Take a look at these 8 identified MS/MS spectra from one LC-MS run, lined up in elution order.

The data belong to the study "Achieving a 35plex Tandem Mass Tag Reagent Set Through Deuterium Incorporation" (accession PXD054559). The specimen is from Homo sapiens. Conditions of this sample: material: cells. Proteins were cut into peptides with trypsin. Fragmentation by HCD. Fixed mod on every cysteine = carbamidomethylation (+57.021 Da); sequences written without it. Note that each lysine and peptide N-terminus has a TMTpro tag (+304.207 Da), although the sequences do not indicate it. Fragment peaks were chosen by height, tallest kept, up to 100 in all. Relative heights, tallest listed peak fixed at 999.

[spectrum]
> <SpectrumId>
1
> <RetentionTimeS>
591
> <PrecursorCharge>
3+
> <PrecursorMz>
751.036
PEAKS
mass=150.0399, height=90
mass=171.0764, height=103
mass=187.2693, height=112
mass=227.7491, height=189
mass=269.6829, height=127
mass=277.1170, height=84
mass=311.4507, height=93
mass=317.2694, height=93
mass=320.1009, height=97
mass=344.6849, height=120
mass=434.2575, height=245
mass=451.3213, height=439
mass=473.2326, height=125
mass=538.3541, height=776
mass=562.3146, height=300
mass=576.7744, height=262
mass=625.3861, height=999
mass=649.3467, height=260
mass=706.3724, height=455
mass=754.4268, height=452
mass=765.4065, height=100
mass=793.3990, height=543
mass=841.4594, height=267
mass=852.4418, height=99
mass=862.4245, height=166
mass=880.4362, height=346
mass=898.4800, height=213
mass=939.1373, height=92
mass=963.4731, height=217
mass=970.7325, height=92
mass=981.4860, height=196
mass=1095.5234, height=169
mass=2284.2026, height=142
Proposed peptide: EQSGSSTNGSNGSESSK
Assignment confidence: 99%
Next best: none in contention
Matched intensity: 79%
Ion assignments: 269.6829 y_2^2+, 434.2575 b_1, 451.3213 y_1, 538.3541 y_2, 562.3146 b_2, 625.3861 y_3, 649.3467 b_3, 706.3724 b_4, 754.4268 y_4, 765.4065 a_5, 793.3990 b_5, 841.4594 y_5, 852.4418 a_6, 862.4245 b_6-H2O, 880.4362 b_6, 898.4800 y_6, 963.4731 b_7-H2O, 981.4860 b_7, 1095.5234 b_8

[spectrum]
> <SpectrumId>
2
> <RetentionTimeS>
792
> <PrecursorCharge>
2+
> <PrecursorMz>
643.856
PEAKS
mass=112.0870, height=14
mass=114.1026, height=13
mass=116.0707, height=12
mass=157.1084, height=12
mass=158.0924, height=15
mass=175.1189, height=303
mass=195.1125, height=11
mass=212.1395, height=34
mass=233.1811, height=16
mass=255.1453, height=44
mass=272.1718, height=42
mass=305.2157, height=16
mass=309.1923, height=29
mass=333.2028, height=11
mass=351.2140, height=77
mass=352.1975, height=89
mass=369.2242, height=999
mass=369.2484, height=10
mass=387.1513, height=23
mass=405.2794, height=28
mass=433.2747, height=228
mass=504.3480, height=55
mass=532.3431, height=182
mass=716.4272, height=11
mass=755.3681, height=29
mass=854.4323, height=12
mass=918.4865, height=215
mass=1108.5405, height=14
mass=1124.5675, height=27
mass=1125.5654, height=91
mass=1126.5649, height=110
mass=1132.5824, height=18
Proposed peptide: QVPSSDPPR
Assignment confidence: 99%
Next best: none in contention
Matched intensity: 86%
Ion assignments: 112.0870 imm(R-NH3), 157.1084 y_1-H2O, 158.0924 y_1-NH3, 175.1189 y_1, 195.1125 int(PP), 255.1453 y_2-NH3, 272.1718 y_2, 305.2157 tag ion, 351.2140 y_3-H2O, 352.1975 y_3-NH3, 369.2242 y_3, 387.1513 int(PSSD), 405.2794 a_1, 433.2747 b_1, 504.3480 a_2, 532.3431 b_2, 716.4272 b_4, 755.3681 y_7, 854.4323 y_8, 918.4865 b_6

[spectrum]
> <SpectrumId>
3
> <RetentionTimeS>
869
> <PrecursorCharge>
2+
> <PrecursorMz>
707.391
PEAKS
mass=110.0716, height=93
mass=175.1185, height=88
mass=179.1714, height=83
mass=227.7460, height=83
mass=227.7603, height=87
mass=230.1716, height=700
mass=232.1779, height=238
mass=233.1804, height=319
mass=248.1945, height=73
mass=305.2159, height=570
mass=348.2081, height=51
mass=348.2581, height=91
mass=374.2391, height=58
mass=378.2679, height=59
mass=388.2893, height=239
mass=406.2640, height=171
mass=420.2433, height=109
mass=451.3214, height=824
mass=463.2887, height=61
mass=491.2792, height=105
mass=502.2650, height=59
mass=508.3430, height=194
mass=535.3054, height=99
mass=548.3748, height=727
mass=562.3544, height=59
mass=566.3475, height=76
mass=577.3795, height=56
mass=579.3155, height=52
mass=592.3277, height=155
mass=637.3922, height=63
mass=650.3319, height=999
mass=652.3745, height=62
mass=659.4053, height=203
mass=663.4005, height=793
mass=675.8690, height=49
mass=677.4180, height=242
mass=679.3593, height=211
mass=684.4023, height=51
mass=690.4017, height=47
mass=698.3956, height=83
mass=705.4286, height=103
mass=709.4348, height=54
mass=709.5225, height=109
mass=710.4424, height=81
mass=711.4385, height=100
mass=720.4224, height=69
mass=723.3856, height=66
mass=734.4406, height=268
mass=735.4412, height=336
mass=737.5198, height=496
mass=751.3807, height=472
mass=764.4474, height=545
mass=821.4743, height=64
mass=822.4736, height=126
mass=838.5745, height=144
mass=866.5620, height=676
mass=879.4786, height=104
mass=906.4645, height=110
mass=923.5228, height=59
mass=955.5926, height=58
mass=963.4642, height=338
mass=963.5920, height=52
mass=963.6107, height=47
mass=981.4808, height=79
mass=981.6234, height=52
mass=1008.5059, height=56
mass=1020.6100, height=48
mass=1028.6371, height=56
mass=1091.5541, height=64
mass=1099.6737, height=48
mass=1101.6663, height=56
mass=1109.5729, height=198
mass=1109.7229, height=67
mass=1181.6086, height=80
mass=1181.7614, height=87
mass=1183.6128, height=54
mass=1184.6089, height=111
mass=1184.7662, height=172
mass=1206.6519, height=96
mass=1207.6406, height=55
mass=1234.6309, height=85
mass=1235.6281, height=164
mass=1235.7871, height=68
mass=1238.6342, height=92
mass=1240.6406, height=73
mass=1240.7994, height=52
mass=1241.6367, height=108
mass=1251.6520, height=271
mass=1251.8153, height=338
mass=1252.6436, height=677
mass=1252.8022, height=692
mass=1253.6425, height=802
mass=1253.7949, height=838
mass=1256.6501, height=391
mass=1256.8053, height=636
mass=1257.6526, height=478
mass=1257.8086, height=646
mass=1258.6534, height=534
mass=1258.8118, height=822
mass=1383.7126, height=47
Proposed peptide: TEDTPDK
Assignment confidence: 99%
Next best: none in contention
Matched intensity: 23%
Ion assignments: 305.2159 tag ion, 378.2679 a_1, 406.2640 b_1, 451.3214 y_1, 535.3054 b_2, 566.3475 y_2, 650.3319 b_3, 663.4005 y_3, 723.3856 a_4, 751.3807 b_4, 764.4474 y_4, 879.4786 y_5, 963.4642 b_6

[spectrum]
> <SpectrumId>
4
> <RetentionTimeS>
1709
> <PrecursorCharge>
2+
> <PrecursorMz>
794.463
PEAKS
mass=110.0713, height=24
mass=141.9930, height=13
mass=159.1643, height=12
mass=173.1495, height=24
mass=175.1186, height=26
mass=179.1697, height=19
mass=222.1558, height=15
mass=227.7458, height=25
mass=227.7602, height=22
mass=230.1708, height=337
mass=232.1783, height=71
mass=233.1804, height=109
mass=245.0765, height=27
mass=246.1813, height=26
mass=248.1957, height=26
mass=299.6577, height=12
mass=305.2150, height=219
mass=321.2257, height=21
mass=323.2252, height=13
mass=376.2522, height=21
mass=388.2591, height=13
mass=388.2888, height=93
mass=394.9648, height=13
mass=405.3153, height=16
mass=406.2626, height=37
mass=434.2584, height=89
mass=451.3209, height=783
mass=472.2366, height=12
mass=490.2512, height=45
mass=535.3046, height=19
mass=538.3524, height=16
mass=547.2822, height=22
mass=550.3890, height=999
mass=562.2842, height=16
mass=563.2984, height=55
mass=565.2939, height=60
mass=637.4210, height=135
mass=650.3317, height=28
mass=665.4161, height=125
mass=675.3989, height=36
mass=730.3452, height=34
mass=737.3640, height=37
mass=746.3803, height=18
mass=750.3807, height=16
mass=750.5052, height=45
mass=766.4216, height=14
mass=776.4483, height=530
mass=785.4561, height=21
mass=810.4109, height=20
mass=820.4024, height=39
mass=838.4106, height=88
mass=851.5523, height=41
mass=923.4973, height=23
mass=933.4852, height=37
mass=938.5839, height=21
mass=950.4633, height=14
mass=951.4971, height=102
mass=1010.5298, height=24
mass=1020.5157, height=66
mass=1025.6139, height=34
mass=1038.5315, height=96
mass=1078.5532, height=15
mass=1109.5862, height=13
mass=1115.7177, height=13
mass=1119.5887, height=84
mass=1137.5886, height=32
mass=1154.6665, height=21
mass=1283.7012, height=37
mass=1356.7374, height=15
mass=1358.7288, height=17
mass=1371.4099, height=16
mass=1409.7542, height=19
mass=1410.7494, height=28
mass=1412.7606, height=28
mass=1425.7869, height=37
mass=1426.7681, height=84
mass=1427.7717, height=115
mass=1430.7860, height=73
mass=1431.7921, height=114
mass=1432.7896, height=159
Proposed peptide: EESSTLSVK
Assignment confidence: 99%
Next best: none in contention
Matched intensity: 54%
Ion assignments: 305.2150 tag ion, 406.2626 a_1, 434.2584 b_1, 451.3209 y_1, 535.3046 a_2, 550.3890 y_2, 563.2984 b_2, 637.4210 y_3, 650.3317 b_3, 737.3640 b_4, 750.5052 y_4, 785.4561 precursor-H2O^2+, 820.4024 b_5-H2O, 838.4106 b_5, 851.5523 y_5, 923.4973 a_6, 933.4852 b_6-H2O, 938.5839 y_6, 951.4971 b_6, 1010.5298 a_7, 1020.5157 b_7-H2O, 1025.6139 y_7, 1038.5315 b_7, 1119.5887 b_8-H2O, 1137.5886 b_8, 1154.6665 y_8

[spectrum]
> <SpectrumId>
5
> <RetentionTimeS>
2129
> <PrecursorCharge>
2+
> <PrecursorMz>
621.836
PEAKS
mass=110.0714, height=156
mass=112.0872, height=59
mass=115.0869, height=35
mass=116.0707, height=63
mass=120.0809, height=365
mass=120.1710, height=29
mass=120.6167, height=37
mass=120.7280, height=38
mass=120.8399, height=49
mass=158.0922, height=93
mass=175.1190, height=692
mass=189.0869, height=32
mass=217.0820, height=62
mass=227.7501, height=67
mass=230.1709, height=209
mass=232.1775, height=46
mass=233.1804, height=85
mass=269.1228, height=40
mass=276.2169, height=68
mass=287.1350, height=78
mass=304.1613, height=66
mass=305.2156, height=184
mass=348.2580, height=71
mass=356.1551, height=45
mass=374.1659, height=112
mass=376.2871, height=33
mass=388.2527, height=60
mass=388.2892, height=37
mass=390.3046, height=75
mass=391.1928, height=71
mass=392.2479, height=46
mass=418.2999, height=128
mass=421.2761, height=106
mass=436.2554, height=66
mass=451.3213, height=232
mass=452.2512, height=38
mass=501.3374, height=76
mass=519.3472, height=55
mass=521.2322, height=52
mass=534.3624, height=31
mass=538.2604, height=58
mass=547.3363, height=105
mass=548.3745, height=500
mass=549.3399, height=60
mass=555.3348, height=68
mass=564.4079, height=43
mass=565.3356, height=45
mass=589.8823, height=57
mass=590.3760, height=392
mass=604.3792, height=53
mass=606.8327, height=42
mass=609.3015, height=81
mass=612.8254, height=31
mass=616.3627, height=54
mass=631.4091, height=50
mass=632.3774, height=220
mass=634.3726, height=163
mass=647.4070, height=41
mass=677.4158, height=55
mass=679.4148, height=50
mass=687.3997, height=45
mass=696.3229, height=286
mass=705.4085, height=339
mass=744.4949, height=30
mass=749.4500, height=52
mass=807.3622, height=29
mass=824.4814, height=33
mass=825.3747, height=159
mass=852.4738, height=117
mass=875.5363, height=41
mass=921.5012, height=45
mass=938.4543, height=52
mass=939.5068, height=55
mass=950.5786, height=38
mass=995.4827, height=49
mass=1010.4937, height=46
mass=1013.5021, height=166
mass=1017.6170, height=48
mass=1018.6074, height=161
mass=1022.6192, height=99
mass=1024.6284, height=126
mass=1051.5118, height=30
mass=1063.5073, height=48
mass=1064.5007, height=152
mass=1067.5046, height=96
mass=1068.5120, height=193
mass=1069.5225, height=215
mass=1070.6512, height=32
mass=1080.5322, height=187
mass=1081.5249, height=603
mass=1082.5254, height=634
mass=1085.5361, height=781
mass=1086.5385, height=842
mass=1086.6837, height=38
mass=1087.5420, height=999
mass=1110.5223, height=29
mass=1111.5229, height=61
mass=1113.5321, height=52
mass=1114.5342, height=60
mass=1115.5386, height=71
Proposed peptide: LESAFSER
Assignment confidence: 99%
Next best: none in contention
Matched intensity: 28%
Ion assignments: 112.0872 imm(R-NH3), 120.0809 imm(F), 158.0922 y_1-NH3, 175.1190 y_1, 287.1350 y_2-NH3, 304.1613 y_2, 305.2156 tag ion, 374.1659 y_3-NH3, 390.3046 a_1, 391.1928 y_3, 418.2999 b_1, 519.3472 a_2, 521.2322 y_4-NH3, 538.2604 y_4, 547.3363 b_2, 609.3015 y_5, 612.8254 precursor-H2O^2+, 616.3627 b_3-H2O, 634.3726 b_3, 677.4158 a_4, 687.3997 b_4-H2O, 696.3229 y_6, 705.4085 b_4, 807.3622 y_7-H2O, 824.4814 a_5, 825.3747 y_7, 852.4738 b_5, 921.5012 b_6-H2O, 939.5068 b_6

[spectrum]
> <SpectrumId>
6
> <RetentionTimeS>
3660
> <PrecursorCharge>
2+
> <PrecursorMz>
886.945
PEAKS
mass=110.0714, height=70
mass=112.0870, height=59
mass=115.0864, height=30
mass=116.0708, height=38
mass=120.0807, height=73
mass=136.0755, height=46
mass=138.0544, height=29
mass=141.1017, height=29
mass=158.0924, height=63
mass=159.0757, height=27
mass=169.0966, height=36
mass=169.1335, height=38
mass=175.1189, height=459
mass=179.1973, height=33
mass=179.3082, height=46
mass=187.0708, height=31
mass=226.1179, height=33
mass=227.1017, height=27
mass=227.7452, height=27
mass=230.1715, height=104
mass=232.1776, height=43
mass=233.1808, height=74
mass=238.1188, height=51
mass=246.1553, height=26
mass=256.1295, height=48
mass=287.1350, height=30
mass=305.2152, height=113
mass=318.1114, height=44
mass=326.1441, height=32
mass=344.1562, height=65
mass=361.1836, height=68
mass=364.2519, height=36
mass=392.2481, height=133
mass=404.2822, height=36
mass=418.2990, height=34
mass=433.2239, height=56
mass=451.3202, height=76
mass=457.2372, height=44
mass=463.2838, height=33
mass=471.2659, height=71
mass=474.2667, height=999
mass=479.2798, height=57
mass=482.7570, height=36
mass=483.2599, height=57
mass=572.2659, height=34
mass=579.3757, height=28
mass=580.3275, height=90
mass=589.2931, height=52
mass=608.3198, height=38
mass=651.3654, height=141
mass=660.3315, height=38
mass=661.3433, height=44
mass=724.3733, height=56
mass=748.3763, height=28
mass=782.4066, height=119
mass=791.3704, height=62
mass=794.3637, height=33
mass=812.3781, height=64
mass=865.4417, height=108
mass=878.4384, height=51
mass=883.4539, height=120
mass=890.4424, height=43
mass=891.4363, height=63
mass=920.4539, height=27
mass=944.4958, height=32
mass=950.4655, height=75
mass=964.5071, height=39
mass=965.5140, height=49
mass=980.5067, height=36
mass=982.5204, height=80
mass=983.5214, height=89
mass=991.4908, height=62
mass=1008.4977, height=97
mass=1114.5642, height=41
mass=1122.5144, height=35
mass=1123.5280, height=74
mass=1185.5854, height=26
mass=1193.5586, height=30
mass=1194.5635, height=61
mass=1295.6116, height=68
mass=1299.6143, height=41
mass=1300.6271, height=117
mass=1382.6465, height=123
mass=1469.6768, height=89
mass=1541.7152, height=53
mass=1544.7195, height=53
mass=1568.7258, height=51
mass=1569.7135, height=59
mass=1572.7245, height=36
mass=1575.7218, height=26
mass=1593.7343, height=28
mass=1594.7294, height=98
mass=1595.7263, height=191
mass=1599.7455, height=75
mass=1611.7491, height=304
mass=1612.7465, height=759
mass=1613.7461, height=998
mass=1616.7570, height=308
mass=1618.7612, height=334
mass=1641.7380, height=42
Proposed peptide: SSTAMTVMADLGER
Assignment confidence: 99%
Next best: none in contention
Matched intensity: 36%
Ion assignments: 112.0870 imm(R-NH3), 158.0924 y_1-NH3, 175.1189 y_1, 287.1350 y_2-NH3, 305.2152 tag ion, 318.1114 int(MAD), 344.1562 y_3-NH3, 361.1836 y_3, 364.2519 a_1, 392.2481 b_1, 457.2372 y_4-NH3, 474.2667 y_4, 479.2798 b_2, 572.2659 y_5-NH3, 580.3275 b_3, 589.2931 y_5, 651.3654 b_4, 660.3315 y_6, 782.4066 b_5, 791.3704 y_7, 865.4417 b_6-H2O, 878.4384 precursor-NH3^2+, 883.4539 b_6, 890.4424 y_8, 964.5071 b_7-H2O, 982.5204 b_7, 983.5214 b_7 isotope, 991.4908 y_9, 1193.5586 y_11, 1299.6143 b_10

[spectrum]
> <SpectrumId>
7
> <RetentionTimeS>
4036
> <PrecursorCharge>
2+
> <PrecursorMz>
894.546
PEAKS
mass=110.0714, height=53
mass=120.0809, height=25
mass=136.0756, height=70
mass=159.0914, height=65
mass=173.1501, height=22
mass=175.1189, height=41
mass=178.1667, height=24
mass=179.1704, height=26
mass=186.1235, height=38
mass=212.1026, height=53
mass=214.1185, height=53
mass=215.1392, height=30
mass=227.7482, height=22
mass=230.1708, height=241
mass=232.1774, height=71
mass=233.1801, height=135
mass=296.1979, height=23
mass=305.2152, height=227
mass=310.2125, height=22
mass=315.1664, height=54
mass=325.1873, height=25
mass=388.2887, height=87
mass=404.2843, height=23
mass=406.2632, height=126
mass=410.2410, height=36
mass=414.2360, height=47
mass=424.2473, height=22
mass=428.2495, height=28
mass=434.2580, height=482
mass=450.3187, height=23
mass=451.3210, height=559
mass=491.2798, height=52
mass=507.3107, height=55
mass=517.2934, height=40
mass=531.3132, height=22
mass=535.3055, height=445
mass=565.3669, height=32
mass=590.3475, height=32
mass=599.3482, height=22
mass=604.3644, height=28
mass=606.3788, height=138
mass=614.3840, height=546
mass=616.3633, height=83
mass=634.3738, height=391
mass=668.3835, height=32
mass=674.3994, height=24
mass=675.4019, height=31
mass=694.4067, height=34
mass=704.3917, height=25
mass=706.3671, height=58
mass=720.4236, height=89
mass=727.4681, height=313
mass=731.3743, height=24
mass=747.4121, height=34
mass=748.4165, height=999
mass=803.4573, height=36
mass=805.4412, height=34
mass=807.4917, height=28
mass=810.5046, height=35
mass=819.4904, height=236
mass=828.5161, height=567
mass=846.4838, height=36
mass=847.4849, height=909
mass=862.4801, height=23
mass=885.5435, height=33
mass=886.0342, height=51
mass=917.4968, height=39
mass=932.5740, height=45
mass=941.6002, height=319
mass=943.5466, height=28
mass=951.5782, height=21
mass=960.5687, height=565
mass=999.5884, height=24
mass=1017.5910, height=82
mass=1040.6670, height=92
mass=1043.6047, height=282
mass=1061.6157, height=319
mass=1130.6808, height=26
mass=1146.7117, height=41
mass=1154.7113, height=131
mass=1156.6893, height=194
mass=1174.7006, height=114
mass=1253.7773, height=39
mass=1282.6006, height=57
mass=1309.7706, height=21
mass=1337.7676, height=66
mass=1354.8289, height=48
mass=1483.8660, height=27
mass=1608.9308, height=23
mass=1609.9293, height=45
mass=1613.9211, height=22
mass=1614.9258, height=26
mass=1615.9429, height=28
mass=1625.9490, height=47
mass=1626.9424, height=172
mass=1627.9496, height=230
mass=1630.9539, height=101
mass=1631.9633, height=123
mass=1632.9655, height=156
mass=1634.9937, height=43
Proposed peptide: ETVNVITLYK
Assignment confidence: 99%
Next best: none in contention
Matched intensity: 75%
Ion assignments: 136.0756 imm(Y), 186.1235 int(VN-CO), 214.1185 int(VN), 215.1392 int(IT), 305.2152 tag ion, 315.1664 int(TVN), 406.2632 a_1, 414.2360 int(TVNV), 428.2495 int(NVIT), 434.2580 b_1, 451.3210 y_1, 507.3107 a_2, 517.2934 b_2-H2O, 535.3055 b_2, 606.3788 a_3, 614.3840 y_2, 616.3633 b_3-H2O, 634.3738 b_3, 720.4236 a_4, 727.4681 y_3, 748.4165 b_4, 810.5046 y_4-H2O, 819.4904 a_5, 828.5161 y_4, 847.4849 b_5, 885.5435 precursor-H2O^2+, 886.0342 precursor-NH3^2+, 932.5740 a_6, 941.6002 y_5, 943.5466 b_6-NH3, 960.5687 b_6, 1040.6670 y_6, 1043.6047 b_7-H2O, 1061.6157 b_7, 1146.7117 a_8, 1154.7113 y_7, 1156.6893 b_8-H2O, 1174.7006 b_8, 1253.7773 y_8, 1309.7706 a_9, 1337.7676 b_9, 1354.8289 y_9

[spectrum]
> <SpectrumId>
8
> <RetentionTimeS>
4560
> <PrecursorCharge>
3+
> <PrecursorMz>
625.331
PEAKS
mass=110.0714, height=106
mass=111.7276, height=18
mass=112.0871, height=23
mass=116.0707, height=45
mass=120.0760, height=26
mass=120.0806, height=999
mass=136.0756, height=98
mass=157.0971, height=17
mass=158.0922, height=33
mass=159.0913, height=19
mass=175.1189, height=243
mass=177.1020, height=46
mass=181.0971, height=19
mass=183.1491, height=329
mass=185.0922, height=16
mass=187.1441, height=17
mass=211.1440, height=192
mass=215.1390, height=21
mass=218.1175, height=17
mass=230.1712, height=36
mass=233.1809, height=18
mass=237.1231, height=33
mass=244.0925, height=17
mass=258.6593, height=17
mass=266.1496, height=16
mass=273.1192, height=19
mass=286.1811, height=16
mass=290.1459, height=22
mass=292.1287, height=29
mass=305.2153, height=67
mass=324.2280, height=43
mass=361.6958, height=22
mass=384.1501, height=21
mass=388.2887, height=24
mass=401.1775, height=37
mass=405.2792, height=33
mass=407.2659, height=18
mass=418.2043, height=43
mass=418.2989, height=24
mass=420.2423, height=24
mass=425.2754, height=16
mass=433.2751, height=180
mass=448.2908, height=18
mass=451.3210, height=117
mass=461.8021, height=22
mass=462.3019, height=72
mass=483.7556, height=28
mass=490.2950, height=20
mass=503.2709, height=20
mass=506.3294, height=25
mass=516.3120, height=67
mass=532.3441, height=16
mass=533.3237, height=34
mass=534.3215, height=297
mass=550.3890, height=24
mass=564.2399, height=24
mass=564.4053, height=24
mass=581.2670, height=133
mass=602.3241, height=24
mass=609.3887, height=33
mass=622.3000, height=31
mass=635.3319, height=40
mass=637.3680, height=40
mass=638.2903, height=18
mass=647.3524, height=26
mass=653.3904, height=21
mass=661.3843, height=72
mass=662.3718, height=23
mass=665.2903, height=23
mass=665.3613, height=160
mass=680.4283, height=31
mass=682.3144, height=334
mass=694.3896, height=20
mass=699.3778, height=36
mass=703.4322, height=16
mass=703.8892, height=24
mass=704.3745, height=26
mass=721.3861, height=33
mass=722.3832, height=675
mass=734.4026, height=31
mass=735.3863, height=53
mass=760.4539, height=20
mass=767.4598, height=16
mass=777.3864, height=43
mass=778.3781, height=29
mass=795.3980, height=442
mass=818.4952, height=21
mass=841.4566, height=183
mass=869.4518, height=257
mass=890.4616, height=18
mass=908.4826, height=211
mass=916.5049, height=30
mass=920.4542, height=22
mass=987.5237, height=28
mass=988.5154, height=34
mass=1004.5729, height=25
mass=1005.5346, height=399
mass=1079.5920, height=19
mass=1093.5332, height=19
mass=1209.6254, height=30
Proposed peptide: QTMGFPLLTYQDR
Assignment confidence: 99%
Next best: none in contention
Matched intensity: 79%
Ion assignments: 112.0871 imm(R-NH3), 120.0806 imm(F), 136.0756 imm(Y), 158.0922 y_1-NH3, 175.1189 y_1, 183.1491 int(PL-CO), 187.1441 int(LT-CO), 211.1440 int(PL), 215.1390 int(LT), 244.0925 int(QD), 273.1192 y_2-NH3, 290.1459 y_2, 292.1287 int(YQ), 305.2153 tag ion, 324.2280 int(PLL), 401.1775 y_3-NH3, 405.2792 a_1, 418.2043 y_3, 425.2754 int(PLLT), 433.2751 b_1, 503.2709 y_8^2+, 506.3294 a_2, 516.3120 b_2-H2O, 534.3215 b_2, 564.2399 y_4-NH3, 581.2670 y_4, 637.3680 a_3, 647.3524 b_3-H2O, 665.2903 y_5-NH3, 665.3613 b_3, 682.3144 y_5, 694.3896 a_4, 704.3745 b_4-H2O, 722.3832 b_4, 777.3864 y_6-H2O, 778.3781 y_6-NH3, 795.3980 y_6, 841.4566 a_5, 869.4518 b_5, 908.4826 y_7, 987.5237 y_8-H2O, 988.5154 y_8-NH3, 1005.5346 y_8, 1079.5920 b_7, 1209.6254 y_10